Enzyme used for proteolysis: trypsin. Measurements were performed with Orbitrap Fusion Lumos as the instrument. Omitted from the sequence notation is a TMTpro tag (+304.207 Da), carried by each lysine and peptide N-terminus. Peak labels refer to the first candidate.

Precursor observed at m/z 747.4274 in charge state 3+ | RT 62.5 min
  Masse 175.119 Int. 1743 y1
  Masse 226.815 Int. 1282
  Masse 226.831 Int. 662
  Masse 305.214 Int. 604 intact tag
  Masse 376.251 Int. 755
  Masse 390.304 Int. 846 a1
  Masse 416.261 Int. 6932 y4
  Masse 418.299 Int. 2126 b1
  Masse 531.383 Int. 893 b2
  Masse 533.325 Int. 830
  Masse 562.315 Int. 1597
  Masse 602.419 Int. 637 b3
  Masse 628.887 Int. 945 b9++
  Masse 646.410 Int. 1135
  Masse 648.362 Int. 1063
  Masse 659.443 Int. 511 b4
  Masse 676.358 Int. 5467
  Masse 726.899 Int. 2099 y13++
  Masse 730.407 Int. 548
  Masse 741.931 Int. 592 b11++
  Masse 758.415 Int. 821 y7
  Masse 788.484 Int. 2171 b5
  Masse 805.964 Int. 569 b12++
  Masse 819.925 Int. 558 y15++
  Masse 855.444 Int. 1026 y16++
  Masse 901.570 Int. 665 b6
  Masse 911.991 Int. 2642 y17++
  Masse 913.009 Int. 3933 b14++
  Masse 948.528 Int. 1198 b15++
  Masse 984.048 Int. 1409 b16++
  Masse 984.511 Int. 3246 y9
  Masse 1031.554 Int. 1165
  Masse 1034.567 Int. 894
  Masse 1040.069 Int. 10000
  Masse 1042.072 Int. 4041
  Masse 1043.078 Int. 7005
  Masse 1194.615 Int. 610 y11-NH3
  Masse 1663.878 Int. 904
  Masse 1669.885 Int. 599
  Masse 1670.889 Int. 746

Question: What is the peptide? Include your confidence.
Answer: IIAGEIQARPEQVDAAVR
Certainty: 99%

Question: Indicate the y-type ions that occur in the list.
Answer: y1, y4, y7, y9, y13, y15, y16 and y17.

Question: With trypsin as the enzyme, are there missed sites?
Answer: The peptide contains none.

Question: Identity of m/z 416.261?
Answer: m/z 416.261 = y4; the last 4 residues (AAVR), charge 1+.

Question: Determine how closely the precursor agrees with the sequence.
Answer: Computed m/z 747.4276, giving -0.2 ppm error.